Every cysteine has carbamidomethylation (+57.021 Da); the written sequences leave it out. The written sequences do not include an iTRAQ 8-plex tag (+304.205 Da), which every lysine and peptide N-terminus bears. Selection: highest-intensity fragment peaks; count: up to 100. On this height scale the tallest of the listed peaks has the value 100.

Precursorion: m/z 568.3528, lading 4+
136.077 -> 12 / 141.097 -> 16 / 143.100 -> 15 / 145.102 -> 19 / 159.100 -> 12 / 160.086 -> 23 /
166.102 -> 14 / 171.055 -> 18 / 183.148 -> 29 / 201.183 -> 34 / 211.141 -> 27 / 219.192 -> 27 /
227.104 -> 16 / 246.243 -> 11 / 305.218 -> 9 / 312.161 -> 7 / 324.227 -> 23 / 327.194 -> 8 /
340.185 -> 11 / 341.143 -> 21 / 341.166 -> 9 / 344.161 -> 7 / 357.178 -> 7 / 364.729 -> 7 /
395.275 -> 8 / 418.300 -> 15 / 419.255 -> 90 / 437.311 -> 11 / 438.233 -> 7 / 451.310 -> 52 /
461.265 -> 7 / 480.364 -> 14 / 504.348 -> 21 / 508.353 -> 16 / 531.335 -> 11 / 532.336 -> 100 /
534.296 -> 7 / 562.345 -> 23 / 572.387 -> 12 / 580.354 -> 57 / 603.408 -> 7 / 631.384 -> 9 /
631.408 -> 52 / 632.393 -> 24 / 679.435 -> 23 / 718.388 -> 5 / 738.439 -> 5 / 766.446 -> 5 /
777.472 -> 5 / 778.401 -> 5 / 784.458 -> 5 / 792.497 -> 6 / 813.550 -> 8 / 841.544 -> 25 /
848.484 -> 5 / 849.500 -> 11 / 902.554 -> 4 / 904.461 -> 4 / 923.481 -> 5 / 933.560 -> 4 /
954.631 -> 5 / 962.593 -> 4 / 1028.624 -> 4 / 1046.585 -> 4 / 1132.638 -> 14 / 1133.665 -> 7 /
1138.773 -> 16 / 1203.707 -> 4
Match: NLVPLLLAPENLVEK (very strong)
PTMs: only the fixed ones
Chemical formula: C91[13C]14H180N24[15N]2O28
Calculated mass: 2269.3871 Da
Error: -2.2 ppm
Bond coverage: 10 of 14
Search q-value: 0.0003
Precursor neutral mass: 2269.382 Da
Peaks accounted for: int PE (227.104), int PLL (324.227), int PEN (341.143), int ENL (357.178), b1 (419.255), int PLLL (437.311), y1 (451.310), a2 (504.348), int PLLLA (508.353), b2 (532.336), y2-18 (562.345), y2 (580.354), a3 (603.408), b3 (631.408), y3 (679.435), a5 (813.550), b5 (841.544), b6 (954.631), y7 (1132.638), b8 (1138.773), y8 (1203.707)

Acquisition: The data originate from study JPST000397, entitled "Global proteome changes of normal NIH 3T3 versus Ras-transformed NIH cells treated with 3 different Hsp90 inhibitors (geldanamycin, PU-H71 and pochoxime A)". The sample was taken from Mus musculus. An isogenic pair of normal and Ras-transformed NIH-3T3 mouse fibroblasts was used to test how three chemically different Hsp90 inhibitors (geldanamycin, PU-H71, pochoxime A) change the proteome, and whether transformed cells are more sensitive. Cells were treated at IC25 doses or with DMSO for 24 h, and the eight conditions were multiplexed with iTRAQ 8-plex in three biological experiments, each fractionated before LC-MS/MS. The sample: material: cultured fibroblast cells; time: 24 h treatment; medium: DMEM with 10% fetal bovine serum; mixed in run: normal NIH-3T3 and Ras-transformed NIH-3T3 cells treated with vehicle (DMSO), geldanamycin, PU-H71 or pochoxime A. Enzymatic digestion was performed using trypsin. Data acquired on TripleTOF 5600.